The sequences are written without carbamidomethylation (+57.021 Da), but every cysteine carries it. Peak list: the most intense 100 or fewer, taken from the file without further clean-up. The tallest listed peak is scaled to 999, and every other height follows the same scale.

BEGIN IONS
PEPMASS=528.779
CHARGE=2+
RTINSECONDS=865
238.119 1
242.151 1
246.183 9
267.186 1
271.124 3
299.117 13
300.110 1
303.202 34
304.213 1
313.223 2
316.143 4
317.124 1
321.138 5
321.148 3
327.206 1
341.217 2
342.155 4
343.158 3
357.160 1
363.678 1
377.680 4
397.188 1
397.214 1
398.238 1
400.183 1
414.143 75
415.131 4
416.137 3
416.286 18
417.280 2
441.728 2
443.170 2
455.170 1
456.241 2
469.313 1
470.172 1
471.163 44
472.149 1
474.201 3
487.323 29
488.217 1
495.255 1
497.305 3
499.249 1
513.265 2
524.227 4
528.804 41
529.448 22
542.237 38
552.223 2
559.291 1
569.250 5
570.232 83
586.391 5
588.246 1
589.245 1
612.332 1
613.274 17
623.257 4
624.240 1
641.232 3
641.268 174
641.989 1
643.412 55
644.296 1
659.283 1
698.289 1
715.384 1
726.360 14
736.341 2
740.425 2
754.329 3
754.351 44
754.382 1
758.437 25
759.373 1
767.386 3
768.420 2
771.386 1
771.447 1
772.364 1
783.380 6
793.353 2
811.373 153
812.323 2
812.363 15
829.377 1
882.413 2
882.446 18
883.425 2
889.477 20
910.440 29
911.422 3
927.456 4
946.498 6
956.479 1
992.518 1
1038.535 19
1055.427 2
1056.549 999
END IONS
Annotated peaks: none made
Likeliest peptide: not identified
Measured neutral mass: 1055.543 Da

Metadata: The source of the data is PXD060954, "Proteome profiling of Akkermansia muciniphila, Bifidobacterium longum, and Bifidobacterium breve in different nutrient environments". Origin (species): Akkermansia muciniphila ATCC BAA-835. Cell pellets lysed in 8 M urea, reduced, FASP alkylation and trypsin digestion, C18 ZipTip desalting; nanoElute C18 (25 cm Aurora) separation on a timsTOF Pro in positive DDA-PASEF mode; spectral counting (NSAF) quantification. Sample conditions: strain: ATCC BAA-835; treatment: monoculture; medium: BHI base medium; material: cell pellet; time: 24 h. The digesting enzyme was trypsin. Measurements were performed with timsTOF Pro as the instrument.